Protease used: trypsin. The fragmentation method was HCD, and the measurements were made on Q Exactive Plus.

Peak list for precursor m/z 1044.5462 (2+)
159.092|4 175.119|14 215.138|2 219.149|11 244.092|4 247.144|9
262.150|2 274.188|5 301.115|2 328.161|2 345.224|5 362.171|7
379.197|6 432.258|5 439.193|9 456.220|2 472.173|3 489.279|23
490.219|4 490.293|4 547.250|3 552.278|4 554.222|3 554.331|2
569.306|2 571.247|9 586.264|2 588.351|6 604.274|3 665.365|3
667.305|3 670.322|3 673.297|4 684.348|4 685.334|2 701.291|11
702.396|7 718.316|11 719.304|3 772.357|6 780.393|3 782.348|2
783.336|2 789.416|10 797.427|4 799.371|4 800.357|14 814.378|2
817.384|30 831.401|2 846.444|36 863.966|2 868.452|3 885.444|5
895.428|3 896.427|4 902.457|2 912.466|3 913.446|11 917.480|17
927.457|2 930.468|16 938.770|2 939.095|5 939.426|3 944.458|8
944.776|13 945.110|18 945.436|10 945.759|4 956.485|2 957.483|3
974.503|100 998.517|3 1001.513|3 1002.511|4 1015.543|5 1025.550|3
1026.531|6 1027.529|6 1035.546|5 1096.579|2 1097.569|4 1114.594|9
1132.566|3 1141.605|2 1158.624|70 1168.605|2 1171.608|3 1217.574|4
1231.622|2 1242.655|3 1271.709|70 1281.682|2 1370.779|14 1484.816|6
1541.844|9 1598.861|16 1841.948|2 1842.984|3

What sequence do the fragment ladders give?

The precursor at m/z 1044.5462, charge 2+, has a neutral mass of 2087.078 Da.

y series, read from the C-terminus, beginning at water plus a proton (19.018):
y1 175.119: +156.101 = R
y2 274.188: +99.069 = V
y3 345.224: +71.036 = A
y4 432.258: +87.034 = S
y5 489.279: +57.021 = G
y6 588.351: +99.072 = V
y7 702.396: +114.045 = N
y8 789.416: +87.020 = S
y9 846.444: +57.028 = G
y10 917.480: +71.036 = A
y11 974.503: +57.023 = G
y13 1158.624: +184.121 = possibly A + L/I
y14 1271.709: +113.085 = L/I
y15 1370.779: +99.070 = V
y16 1484.816: +114.037 = N
y17 1541.844: +57.028 = G
y18 1598.861: +57.017 = G
y20 1841.948: +243.087 = possibly D + Q, or E + N, or G + W
Delta mass, final y ion to intact peptide (MH+): 246.14 = possibly F + V

Starting from a proton (1.007), the b series reads from the N-terminus:
b2 247.144: +246.137 = possibly F + V
b3 362.171: +115.027 = D
b5 547.250: +185.079 = possibly A + N, or G + Q
b6 604.274: +57.024 = G
b7 718.316: +114.042 = N
b8 817.384: +99.068 = V
b9 930.468: +113.084 = L/I
b11 1114.594: +184.126 = possibly A + L/I
b12 1171.608: +57.014 = G
b13 1242.655: +71.047 = A

Given the precursor mass, the b ion at 362.171 and the y ion at 1598.861 break bonds that are 128.06 apart: Q

What the steps support is [gap 246.137]DQGGNVL[gap 184.126]GAGSNVGSAVR; they leave the rest open. L = Leu or Ile.

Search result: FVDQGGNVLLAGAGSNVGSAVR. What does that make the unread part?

- FV: calculated 246.137, observed 246.137
- LA: calculated 184.121, observed 184.126
Whole peptide: calculated 2087.076 Da, measured 2087.078.

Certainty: 99%
Peaks accounted for: 175.119 (y1); 219.149 (a2); 244.092 (int. DQ); 247.144 (b2); 274.188 (y2); 301.115 (int. DQG); 328.161 (int. GGNV); 345.224 (y3); 362.171 (b3); 432.258 (y4); 489.279 (y5); 547.250 (b5); 586.264 (b6-H2O); 588.351 (y6); 604.274 (b6); 701.291 (b7-NH3); 702.396 (y7); 718.316 (b7); 789.416 (y8); 799.371 (b8-H2O); 800.357 (b8-NH3); 817.384 (b8); 846.444 (y9); 863.966 (y19 2+); 912.466 (b9-H2O); 913.446 (b9-NH3); 917.480 (y10); 930.468 (b9); 956.485 (y11-H2O); 957.483 (y11-NH3); 974.503 (y11); 1025.550 (b10-H2O); 1026.531 (b10-NH3); 1027.529 (y12-H2O); 1035.546 (precursor-H2O 2+); 1096.579 (b11-H2O); 1097.569 (b11-NH3); 1114.594 (b11); 1141.605 (y13-NH3); 1158.624 (y13); 1171.608 (b12); 1242.655 (b13); 1271.709 (y14); 1370.779 (y15); 1484.816 (y16); 1541.844 (y17); 1598.861 (y18); 1841.948 (y20)